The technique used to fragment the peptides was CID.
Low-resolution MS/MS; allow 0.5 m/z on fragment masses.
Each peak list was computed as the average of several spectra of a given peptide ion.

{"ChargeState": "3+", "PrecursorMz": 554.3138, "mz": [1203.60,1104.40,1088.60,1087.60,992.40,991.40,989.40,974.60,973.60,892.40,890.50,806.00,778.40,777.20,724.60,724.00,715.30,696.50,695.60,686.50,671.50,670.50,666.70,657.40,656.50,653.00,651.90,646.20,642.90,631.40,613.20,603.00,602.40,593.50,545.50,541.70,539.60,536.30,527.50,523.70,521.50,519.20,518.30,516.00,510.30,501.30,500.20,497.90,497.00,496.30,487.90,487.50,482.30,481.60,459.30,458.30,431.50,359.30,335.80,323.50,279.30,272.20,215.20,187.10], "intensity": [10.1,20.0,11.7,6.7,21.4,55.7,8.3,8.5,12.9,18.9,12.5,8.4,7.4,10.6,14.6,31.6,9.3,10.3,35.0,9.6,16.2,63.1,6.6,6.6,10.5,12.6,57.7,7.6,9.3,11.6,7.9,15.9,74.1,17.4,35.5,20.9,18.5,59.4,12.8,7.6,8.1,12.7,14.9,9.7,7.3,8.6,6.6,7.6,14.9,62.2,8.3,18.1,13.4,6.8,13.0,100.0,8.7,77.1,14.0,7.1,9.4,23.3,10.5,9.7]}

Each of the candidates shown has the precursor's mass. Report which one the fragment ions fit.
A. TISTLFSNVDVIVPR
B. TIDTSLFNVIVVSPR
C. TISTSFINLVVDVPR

Answer B: TIDTSLFNVIVVSPR. b and y ions matched: 5 for A, 18 for B and 3 for C.

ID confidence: almost certain, 99%
Peak assignments: 187.10 a2; 215.20 b2; 272.20 y2; 279.30 y5++; 335.80 y6++; 359.30 y3; 458.30 y4; 459.30 y4 isotope; 487.50 b9-H2O++; 496.30 b9++; 500.20 b5-H2O; 516.00 y9++; 518.30 b5; 593.50 b11-H2O++; 602.40 b11++; 613.20 b6-H2O; 631.40 b6; 642.90 b12-H2O++; 651.90 b12++; 666.70 y12++; 670.50 y6; 671.50 y6 isotope; 686.50 b13-H2O++; 695.60 b13++; 724.00 y13++; 892.40 b8; 991.40 b9; 992.40 b9 isotope; 1087.60 b10-NH3; 1203.60 b11